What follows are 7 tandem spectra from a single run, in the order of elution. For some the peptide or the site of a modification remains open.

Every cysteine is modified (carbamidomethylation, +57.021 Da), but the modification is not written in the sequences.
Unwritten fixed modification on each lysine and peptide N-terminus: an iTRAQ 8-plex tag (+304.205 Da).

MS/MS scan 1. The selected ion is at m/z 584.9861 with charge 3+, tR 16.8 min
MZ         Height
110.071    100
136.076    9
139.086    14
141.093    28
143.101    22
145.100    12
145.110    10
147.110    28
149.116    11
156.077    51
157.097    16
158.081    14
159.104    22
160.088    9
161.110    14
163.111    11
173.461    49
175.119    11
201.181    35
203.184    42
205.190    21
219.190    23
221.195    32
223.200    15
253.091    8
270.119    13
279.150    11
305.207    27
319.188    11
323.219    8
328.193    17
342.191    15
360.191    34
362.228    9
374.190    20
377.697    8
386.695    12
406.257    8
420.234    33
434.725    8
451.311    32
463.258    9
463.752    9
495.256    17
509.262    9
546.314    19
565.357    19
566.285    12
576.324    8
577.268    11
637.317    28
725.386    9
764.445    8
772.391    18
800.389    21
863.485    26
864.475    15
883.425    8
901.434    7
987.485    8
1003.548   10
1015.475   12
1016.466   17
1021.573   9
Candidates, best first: {"GM(+15.99)THLEAQNK": 0.65}
Observed mass: 1751.936 Da
Peak annotations: y1 +K 451.311, y2 +N 565.357, y4 +AQ 764.445, b1 +G 362.228, b2 +M(+15.99) 509.262, b4 2+ +TH 374.190, b3-CH4SO 546.314, H immonium 110.071, intact tag 305.207

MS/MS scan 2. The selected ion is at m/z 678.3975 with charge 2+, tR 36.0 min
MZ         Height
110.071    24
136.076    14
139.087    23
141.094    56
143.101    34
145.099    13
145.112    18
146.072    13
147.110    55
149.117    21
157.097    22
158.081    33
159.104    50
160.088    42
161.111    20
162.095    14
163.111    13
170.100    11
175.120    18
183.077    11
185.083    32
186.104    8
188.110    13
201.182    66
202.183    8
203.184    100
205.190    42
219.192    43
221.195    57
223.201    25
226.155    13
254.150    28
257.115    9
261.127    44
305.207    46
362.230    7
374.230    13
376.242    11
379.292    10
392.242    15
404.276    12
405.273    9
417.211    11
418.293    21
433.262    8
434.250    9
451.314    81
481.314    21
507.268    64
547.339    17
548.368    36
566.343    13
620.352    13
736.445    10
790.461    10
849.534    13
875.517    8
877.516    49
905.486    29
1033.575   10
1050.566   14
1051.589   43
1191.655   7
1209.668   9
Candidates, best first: {"SDLGLDK": 0.95}
Calculated monoisotopic mass: 1354.7918 Da | Precursor error: -8.3 ppm | Observed mass: 1354.780 Da
Peak annotations: y1 +K 451.314, y2 +D 566.343, y4 +GL 736.445, y5 +L 849.534, b1 +S 392.242, b2 +D 507.268, b3 +L 620.352, b5 +GL 790.461, b6 +D 905.486

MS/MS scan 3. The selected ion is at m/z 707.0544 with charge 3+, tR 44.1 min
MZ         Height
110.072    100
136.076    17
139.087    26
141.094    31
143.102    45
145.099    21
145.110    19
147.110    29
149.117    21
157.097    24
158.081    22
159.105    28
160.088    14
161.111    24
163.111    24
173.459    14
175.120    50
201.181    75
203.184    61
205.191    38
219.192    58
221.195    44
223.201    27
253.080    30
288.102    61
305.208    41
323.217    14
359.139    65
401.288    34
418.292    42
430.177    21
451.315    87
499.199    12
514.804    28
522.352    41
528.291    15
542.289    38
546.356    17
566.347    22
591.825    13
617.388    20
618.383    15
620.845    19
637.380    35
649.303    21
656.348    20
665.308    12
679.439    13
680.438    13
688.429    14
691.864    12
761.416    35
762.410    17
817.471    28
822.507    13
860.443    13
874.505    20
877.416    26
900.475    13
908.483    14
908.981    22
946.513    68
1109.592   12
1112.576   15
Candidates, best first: {"LGEVNTYTEDLQK picked at isotope +1": 0.20, "LGAETWESLVTARPER": 0.05}
Different peptides fit this precursor.
Observed mass: 2118.141 Da (M+1 peak)
Peak annotations (best match): y1 +K 451.315, b1 +L 418.292, b5 817.471, y7-H2O 2+ 591.825, Y immonium 136.076

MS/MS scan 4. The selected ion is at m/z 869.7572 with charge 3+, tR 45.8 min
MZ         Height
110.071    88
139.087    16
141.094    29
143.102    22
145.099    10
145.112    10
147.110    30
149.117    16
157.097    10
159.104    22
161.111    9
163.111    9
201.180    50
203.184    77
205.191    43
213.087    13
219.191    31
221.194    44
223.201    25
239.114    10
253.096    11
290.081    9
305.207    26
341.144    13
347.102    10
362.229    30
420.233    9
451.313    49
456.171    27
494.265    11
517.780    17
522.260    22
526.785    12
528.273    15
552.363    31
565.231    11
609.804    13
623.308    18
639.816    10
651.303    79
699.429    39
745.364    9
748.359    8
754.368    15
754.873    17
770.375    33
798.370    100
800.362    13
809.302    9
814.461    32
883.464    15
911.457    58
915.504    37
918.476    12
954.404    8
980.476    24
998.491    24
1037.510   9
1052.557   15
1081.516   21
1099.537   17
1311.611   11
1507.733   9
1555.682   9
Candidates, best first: {"GCEFISTPDQDHTDFTK picked at isotope +1": 0.99}
Calculated monoisotopic mass: 2605.2580 Da | Observed mass: 2606.250 Da (M+1 peak)
Peak annotations: y1 +K 451.313, y2 +T 552.363, y3 +F 699.429, y4 +D 814.461, y5 +T 915.504, y6 +H 1052.557, y6 2+ 526.785, y10 1507.733, y10 2+ 754.368, b1 +G 362.229, b2 +C 522.260, b3 +E 651.303, b4 +F 798.370, b5 +I 911.457, b6 +S 998.491, b7 +T 1099.537, b9 +PD 1311.611, b14 2+ 954.404, y6-H2O 2+ 517.780, y8-NH3 2+ 639.816, y10-H2O 2+ 745.364, b6-H2O 980.476, b7-H2O 1081.516, a2 494.265, a3 623.308, a4 770.375, a5 883.464, int. PD 213.087, int. HT 239.114, int. CE 290.081, int. PDQ 341.144, int. PDQD 456.171, H immonium 110.071, y10 2+ isotope 754.873

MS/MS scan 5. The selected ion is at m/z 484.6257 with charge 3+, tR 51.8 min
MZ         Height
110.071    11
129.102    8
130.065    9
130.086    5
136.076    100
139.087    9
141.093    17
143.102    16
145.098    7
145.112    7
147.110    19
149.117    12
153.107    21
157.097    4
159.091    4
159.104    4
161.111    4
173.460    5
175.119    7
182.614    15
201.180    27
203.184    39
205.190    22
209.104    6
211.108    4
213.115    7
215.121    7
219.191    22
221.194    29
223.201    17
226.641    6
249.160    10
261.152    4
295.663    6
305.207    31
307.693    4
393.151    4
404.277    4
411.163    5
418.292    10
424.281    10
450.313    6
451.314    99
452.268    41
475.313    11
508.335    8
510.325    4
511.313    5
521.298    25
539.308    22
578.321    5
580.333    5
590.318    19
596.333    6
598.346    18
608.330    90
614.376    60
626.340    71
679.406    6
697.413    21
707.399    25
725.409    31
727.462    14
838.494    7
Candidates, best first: {"FSSVLYK": 0.50, "FSSVIYK": 0.50}
Mass alone cannot separate the I and L versions.
Observed mass: 1450.855 Da
Peak annotations (best match): y1 +K 451.314, y2 +Y 614.376, y2 2+ 307.693, y3 +L 727.462, b2 +FS 539.308, b3 +S 626.340, b4 +V 725.409, b5 +L 838.494, b2-H2O 521.298, b3-H2O 608.330, b4-H2O 707.399, a1 424.281, a2 511.313, a3 598.346, a4 697.413, Y immonium 136.076

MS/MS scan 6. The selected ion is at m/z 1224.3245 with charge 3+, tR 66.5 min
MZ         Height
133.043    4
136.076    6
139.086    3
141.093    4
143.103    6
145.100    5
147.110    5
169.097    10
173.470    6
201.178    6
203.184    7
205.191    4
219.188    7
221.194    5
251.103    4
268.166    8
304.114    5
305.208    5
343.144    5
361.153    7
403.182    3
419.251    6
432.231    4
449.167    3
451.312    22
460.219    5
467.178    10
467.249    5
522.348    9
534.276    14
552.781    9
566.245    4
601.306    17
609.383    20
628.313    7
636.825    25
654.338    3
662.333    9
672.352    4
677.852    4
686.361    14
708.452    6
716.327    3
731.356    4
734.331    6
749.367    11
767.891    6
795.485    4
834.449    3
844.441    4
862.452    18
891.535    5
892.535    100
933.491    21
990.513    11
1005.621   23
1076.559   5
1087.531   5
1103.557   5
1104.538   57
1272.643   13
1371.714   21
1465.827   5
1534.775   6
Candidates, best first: {"NDQSLAGNPAVYSTDVLGVCSLVIPSVSAK picked at isotope +1": 0.99}
Calculated monoisotopic mass: 3668.9545 Da | Observed mass: 3669.952 Da (M+1 peak)
Peak annotations: y1 +K 451.312, y2 +A 522.348, y3 +S 609.383, y4 +V 708.452, y5 +S 795.485, y6 +P 892.535, y7 +I 1005.621, b1 +N 419.251, b2 +D 534.276, b3 +Q 662.333, b4 +S 749.367, b5 +L 862.452, b6 +A 933.491, b7 +G 990.513, b8 +N 1104.538, b10 +PA 1272.643, b11 +V 1371.714, b12 +Y 1534.775, b4-H2O 731.356, b5-H2O 844.441, b8-NH3 1087.531, a8 1076.559, int. PA 169.097, int. YS 251.103, int. PAV 268.166, int. STD 304.114, int. CSL-H2O 343.144, int. CSL 361.153, int. STDV 403.182, int. VCSL 460.219, int. YSTD 467.178, C(cam) immonium 133.043, Y immonium 136.076

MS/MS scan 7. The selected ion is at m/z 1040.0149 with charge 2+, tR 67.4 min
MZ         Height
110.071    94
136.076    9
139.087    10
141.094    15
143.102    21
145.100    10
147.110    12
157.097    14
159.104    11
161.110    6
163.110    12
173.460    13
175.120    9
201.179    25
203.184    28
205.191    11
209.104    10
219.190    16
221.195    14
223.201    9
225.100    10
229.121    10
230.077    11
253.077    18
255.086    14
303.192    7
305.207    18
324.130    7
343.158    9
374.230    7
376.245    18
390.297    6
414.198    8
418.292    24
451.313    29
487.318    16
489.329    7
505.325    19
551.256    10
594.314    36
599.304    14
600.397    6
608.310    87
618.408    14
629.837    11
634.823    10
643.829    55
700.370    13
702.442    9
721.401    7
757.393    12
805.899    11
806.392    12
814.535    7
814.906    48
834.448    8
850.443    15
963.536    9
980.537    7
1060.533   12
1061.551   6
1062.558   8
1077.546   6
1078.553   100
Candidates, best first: no reliable match
Observed mass: 2078.015 Da

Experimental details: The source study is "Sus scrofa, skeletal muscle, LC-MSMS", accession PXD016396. Species: Sus scrofa domesticus. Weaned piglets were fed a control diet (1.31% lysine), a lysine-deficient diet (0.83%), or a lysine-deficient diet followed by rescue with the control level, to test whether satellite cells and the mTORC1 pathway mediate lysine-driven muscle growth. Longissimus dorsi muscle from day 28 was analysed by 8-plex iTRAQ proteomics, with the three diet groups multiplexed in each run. Muscle lysed in SDS/urea buffer with PMSF, reduced with TCEP, alkylated with iodoacetamide, trypsin digested, iTRAQ 8-plex labelled, pooled and fractionated; nano-LC-MS/MS on an Orbitrap instrument. Experimental condition: run type: fraction series; strain: Duroc x Landrace x Large White crossbred; material: longissimus dorsi skeletal muscle; multiplexed diets: control (1.31% lysine), lysine deficiency (0.83% lysine), lysine rescue, pooled reference; fraction: 8. The proteins had been digested by trypsin. Precursors were fragmented using HCD; instrument: Orbitrap Fusion.